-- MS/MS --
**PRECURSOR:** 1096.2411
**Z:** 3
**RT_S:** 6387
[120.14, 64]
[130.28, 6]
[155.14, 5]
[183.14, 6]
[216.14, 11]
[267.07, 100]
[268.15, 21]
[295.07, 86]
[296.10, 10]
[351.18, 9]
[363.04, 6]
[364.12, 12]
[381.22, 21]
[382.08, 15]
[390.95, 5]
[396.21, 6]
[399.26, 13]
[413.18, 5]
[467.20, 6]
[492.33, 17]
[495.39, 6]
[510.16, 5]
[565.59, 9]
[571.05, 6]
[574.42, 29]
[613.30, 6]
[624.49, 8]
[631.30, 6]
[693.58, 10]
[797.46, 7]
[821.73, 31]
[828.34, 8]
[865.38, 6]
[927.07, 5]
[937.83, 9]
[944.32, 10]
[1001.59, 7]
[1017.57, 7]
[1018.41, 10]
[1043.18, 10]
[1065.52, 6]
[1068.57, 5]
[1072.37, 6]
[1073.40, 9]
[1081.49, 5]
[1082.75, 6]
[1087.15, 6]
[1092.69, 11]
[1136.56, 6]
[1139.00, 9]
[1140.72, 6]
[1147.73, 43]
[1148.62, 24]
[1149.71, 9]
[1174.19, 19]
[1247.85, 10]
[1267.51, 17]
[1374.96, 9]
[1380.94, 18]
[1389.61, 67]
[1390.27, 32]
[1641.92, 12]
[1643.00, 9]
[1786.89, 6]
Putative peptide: FFSQPFSVAEIFTGSPGIQVPLEDTIKGFK (99%)
Mods: none
Molecular formula: C156H232N34O44
Calculated mass: 3285.6962 Da
Error: +1.6 ppm
Share of listed intensity explained: 62%
Bond coverage: 14 of 29
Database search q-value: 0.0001
Organism: Methylorubrum extorquens
Measured neutral mass: 3285.701 Da
Assigned peaks: 267.07 = a2; 295.07 = b2; 1389.61 = y26++; 120.14 = imm(F); 1147.73 = y10; 821.73 = y15++; 574.42 = y10++ or y5-H2O; 1148.62 = y10 isotope; 1174.19 = y22++; 492.33 = b4-H2O; 1267.51 = y24++; 1641.92 = y15; 364.12 = b3-H2O; 944.32 = y18++; 693.58 = y6; 1139.00 = y21++; 1643.00 = y15 isotope; 351.18 = y3; 1374.96 = y12; 1017.57 = y19++; 865.38 = y16++; 1140.72 = b10; 510.16 = b4

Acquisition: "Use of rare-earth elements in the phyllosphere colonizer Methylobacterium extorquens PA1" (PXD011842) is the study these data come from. Species of origin: Methylorubrum extorquens PA1. The sample: strain: PA1; material: bacterial cells; setting: in planta (Arabidopsis thaliana phyllosphere). The protease here was trypsin. Recorded with HCD fragmentation (instrument: Orbitrap Fusion). Expect fragment mass errors of up to 0.5 m/z.